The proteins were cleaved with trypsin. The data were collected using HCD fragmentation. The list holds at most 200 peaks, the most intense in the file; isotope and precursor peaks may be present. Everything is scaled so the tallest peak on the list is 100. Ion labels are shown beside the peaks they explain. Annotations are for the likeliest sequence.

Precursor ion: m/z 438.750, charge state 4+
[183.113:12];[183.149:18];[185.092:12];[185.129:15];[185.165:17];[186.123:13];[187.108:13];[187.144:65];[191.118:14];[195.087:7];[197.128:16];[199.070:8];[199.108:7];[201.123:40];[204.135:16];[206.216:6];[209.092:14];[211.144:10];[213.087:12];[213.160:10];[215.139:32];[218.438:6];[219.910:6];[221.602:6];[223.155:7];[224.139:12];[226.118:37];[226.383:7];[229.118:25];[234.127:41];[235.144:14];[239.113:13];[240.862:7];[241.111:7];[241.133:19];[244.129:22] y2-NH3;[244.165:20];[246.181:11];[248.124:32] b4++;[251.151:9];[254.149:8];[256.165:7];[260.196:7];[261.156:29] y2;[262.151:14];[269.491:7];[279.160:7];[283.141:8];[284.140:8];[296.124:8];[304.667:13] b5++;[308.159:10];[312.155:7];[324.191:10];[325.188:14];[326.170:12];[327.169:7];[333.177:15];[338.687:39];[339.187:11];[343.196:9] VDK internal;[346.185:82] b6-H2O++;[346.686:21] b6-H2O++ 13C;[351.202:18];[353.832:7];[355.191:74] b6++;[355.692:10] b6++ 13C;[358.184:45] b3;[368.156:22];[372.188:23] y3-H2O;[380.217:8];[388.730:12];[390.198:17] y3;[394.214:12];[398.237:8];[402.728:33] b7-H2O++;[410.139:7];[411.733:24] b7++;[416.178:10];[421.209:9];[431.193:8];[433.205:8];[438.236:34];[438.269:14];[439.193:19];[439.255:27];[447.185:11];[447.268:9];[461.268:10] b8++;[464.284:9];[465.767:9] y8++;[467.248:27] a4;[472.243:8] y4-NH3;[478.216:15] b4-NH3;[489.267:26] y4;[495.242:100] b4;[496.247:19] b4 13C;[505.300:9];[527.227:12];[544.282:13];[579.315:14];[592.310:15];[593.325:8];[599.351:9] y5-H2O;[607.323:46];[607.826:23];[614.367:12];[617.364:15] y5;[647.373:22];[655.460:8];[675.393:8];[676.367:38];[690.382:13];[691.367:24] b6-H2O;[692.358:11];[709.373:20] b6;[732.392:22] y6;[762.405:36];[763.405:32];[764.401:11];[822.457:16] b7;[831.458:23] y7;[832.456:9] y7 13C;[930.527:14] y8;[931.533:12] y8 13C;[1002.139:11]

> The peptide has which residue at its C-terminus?
K, lysine.

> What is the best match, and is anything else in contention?
#1 RSNHLTIVVDKVENK	0.99

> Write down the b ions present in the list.
b3, b4, b5, b6, b7 and b8.

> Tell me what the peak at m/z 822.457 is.
For m/z 822.457, the assignment is b7: the first 7 residues (RSNHLTI), charge 1+.

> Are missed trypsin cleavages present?
2, namely after R1 and K11.

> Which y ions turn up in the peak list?
y2, y3, y4, y5, y6, y7 and y8.